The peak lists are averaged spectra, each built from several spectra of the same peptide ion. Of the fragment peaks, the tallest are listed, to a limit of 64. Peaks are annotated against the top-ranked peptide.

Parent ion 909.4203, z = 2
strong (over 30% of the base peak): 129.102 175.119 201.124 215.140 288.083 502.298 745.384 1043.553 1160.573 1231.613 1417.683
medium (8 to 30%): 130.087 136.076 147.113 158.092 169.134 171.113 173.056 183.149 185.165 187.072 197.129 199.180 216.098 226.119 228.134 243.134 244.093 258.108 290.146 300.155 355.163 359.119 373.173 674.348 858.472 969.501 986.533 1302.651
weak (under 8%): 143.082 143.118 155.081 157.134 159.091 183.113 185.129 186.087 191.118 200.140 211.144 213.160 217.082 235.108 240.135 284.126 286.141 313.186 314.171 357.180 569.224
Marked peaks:
175.119 → y1
290.146 → y2
502.298 → y4
674.348 → y6
745.384 → y7
858.472 → y8
986.533 → y9
1043.553 → y10
1160.573 → y11
1231.613 → y12
1302.651 → y13
1417.683 → y14
173.056 → b2
288.083 → b3
158.092 → y1-NH3
969.501 → y9-NH3
569.224 → b6-H2O
143.082 → internal-AA
157.134 → internal-LA-CO
185.129 → internal-LA
185.165 → internal-VI-CO
186.087 → internal-GQ
187.072 → internal-DA
213.160 → internal-VI
244.093 → internal-AGD
258.108 → internal-DAA
300.155 → internal-IDA
313.186 → internal-QLA
357.180 → internal-LAGD
Suggested sequence: GDDIDAAC[+14.0157]GQLAGDVIDR, 0.99
Formula: C73H120N22O30S; Calculated monoisotopic mass: 1816.8261 Da; Stretches of unproven order: G1-D2, G13-D14, V15-I16

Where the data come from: Sampled organism(s): Escherichia coli. Fragmentation: HCD.